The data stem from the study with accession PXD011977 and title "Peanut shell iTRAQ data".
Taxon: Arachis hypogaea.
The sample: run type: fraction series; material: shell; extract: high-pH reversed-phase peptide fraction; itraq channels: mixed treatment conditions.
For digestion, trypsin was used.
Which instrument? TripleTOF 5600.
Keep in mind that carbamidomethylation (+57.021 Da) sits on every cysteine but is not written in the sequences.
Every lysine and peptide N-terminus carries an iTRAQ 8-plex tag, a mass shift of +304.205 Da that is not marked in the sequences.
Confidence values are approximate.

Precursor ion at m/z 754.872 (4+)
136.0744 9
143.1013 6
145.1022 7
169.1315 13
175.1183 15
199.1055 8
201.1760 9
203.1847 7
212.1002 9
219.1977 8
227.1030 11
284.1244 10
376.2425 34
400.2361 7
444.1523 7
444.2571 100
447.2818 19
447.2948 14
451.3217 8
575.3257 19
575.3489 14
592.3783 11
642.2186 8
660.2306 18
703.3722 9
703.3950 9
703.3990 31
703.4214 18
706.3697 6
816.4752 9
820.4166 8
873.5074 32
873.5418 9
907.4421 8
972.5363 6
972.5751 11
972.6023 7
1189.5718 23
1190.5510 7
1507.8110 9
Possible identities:
- AAQQIGVPVPEGCTDPNASNFDPTAR, high
Modified residues: only the fixed ones
Formula: C121[13C]7H202N37[15N]O44S
Intensity explained: 62%
Backbone bonds with an ion: 11 of 25
From protein: Ribulose bisphosphate carboxylase/oxygenase activase, chloroplastic (Ahy_B07g087748, A0A444YCV9)
Protein positions: 480-505
Species: Arachis hypogaea
Peak identities: y4 (444.2571); b1 (376.2425); b6 (873.5074); b4 (703.3990); y11 (1189.5718); b2 (447.2818); int. PEGCTD (660.2306); y1 (175.1183); b3 (575.3489); int. PE (227.1030); b7 (972.5751); int. PEG (284.1244); int. PN (212.1002); b5 (816.4752); int. PT (199.1055); y8 (907.4421); int. PEGC (444.1523)